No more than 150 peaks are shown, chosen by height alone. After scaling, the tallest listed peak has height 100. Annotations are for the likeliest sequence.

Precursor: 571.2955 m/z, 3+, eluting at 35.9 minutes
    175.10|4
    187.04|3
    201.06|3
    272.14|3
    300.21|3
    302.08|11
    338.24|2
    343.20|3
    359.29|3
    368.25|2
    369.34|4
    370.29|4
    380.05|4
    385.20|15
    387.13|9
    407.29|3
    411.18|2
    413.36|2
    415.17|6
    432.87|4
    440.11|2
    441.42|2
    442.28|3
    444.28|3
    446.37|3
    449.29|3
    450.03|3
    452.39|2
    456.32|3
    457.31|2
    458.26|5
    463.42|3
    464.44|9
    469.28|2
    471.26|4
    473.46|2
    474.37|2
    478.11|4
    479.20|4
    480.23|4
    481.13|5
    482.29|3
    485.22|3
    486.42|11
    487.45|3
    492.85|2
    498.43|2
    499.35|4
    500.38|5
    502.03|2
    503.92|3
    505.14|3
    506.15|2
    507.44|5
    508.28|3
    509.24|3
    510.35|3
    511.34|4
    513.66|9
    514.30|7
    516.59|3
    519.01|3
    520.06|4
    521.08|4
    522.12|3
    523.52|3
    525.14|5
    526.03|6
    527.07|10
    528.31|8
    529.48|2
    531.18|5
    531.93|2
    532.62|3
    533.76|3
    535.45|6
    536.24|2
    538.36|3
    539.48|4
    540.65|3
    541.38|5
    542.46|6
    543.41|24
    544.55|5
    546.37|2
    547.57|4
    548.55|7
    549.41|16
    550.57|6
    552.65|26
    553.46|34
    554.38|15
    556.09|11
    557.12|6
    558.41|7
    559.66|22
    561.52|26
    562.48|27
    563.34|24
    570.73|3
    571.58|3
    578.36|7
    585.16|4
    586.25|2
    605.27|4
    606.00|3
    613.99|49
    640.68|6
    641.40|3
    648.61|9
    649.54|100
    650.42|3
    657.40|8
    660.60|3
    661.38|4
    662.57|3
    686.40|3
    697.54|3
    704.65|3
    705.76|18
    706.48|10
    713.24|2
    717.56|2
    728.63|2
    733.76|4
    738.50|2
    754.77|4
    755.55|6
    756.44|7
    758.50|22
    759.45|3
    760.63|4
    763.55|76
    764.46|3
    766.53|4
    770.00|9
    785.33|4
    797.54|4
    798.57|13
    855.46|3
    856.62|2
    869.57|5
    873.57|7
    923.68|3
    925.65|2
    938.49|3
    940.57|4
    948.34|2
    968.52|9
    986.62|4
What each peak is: y4 at 446.37, y5 at 543.41, y6 at 657.40, y8++ at 464.44, y9++ at 513.66, y11++ at 613.99, y12++ at 649.54, y13++ at 705.76, y14++ at 763.55, y15+++ at 552.65, b3 at 302.08, b5 at 486.42, b7 at 686.40, b5 isotope at 487.45, y5 isotope at 544.55
Shortlist:
* GEDIAAEVNRNPGTIR - confident
Mods: none
Formula: C70H118N24O26
Calculated mass: 1710.8649 Da
Precursor mass error: -0.1 ppm
Share of listed intensity explained: 33%
Bonds covered: 10 of 15
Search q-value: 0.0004
Source protein: Rrf2 family transcriptional regulator (JK351_09405, A0A8T5CXZ1)
Residues: 30-45

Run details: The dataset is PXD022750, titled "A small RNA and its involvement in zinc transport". Organism: Haloferax volcanii. Sample details: strain: H66; genotype: wild type; material: cells; extract: cytosolic fraction; medium: Hv-Ca medium with uracil; time: exponential phase (OD650 0.6-0.74). The proteins underwent trypsin digestion. How were the spectra acquired? On LTQ Orbitrap Velos, using CID. Fragment masses are of low resolution, good to about 0.5 m/z.